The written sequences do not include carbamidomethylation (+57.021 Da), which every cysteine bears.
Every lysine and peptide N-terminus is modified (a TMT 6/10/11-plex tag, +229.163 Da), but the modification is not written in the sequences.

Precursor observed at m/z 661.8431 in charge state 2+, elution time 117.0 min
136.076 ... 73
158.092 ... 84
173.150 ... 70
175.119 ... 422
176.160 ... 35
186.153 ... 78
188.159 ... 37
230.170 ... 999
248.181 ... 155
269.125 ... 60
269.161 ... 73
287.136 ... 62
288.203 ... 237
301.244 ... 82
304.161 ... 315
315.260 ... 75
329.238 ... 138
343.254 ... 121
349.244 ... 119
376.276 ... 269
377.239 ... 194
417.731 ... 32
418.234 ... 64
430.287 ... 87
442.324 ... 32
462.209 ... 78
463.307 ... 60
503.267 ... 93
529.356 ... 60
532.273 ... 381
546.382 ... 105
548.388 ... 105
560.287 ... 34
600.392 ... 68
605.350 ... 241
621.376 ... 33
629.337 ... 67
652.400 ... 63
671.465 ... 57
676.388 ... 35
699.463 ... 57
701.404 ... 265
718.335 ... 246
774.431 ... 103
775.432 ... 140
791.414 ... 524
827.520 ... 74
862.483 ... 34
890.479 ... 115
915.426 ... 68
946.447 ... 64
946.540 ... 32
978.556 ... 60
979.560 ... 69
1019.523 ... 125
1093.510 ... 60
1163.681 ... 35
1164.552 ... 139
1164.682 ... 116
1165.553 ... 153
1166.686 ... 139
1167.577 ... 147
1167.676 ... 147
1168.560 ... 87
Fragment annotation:
175.119 → y1 +R
304.161 → y2 +E
532.273 → y4 +VE
718.335 → y6 +AD
946.447 → y8 +ID
377.239 → b1 +F
605.350 → b3 +ID
676.388 → b4 +A
791.414 → b5 +D
890.479 → b6 +V
1019.523 → b7 +E
158.092 → y1-NH3
287.136 → y2-NH3
349.244 → a1
862.483 → a6
230.170 → tag ion
Suggested sequence: FIDADVEER
How sure: high, 99%
Monoisotopic mass: 1321.6717 Da
Precursor error: -0.0 ppm
Intensity explained: 47%
Backbone bonds with an ion: 7 of 8
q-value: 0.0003
From protein: Protein DOP1B (DOP1B, Q9Y3R5)
Position in protein: 348-356
Organism: Homo sapiens
Neutral mass: 1321.672 Da
Residues whose order the peaks leave open: I2-D3

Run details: Material from Homo sapiens was analysed. Conditions of this sample: material: lung tissue; clinical group: never-smoker lung adenocarcinoma without EGFR or ALK alteration; extract: tryptic peptides, high-pH reversed-phase fraction, global proteome; fraction: 12. The protease used was trypsin. Instrument: Q Exactive (fragmentation by HCD).